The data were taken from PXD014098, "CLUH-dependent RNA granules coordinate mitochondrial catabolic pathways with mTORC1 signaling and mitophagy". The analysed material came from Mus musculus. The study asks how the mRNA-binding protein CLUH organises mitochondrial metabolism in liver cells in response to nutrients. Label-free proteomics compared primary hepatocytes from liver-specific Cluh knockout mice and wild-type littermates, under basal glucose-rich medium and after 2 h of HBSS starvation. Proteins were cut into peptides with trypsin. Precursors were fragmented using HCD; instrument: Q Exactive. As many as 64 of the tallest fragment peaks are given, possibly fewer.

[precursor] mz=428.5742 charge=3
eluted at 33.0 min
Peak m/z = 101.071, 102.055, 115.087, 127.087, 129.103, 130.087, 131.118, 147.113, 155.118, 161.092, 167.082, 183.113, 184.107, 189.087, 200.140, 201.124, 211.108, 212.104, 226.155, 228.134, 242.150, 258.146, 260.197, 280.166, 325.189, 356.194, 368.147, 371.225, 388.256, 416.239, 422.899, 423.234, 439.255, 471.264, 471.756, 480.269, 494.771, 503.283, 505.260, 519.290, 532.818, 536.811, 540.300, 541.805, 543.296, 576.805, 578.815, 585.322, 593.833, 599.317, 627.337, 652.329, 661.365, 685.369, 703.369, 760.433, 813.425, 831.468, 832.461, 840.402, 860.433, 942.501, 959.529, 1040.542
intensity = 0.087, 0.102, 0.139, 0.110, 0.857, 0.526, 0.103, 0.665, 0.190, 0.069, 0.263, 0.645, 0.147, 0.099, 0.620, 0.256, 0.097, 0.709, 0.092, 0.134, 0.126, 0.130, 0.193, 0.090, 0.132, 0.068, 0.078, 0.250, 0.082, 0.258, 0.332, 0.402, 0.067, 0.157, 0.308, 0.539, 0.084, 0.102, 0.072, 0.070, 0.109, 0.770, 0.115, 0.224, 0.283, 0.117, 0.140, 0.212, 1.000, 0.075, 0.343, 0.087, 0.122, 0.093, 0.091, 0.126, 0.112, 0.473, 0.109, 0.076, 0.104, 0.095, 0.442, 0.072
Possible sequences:
- PNIQAVRTQEK | 0.99
Modifications: none
Calculated monoisotopic mass: 1282.6993 Da
Precursor error: +1.1 ppm
Taxon: Mus musculus
Peptide ends: one end was not made by the enzyme
Matched peaks:
- 147.113: y1
- 505.260: y4
- 661.365: y5
- 760.433: y6
- 831.468: y7
- 416.239: y7++
- 959.529: y8
- 480.269: y8++
- 536.811: y9++
- 593.833: y10++
- 212.104: b2
- 325.189: b3
- 129.103: y1-H2O
- 130.087: y1-NH3
- 258.146: y2-H2O
- 942.501: y8-NH3
- 471.264: y8-H2O++
- 471.756: y8-NH3++
- 585.322: y10-NH3++
- 184.107: a2
- 422.899: prec-NH3+++
- 200.140: NI-CO internal
- 228.134: NI internal
- 242.150: IQ internal
- 356.194: NIQ internal
- 101.071: Q immonium
- 102.055: E immonium
- 423.234: prec-NH3+++ 13C